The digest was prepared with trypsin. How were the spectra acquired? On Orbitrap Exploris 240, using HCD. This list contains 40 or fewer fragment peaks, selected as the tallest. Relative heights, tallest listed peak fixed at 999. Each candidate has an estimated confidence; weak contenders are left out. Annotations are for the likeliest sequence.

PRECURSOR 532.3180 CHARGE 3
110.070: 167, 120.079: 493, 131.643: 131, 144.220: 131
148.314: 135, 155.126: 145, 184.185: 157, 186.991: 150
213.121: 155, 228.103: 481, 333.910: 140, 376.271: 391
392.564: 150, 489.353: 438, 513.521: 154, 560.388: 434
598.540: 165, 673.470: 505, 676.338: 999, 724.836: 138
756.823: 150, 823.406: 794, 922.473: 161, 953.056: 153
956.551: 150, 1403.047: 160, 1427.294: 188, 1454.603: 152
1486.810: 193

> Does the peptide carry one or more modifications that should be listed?
Yes. Modification(s): a TMT 6/10/11-plex tag on the N-terminus and a TMT 6/10/11-plex tag on K10.

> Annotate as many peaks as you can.
- 376.271: y1
- 489.353: y2
- 560.388: y3
- 673.470: y4
- 676.338: b4
- 823.406: b5
- 922.473: b6
- 120.079: imm(F)

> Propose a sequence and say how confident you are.
[TMT6plex]-PFSDFVLALK[TMT6plex] - 99%

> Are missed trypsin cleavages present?
There are none.

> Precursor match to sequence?
The deviation from the calculated m/z of 532.3251 is -13.4 ppm.

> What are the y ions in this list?
y1, y2, y3 and y4.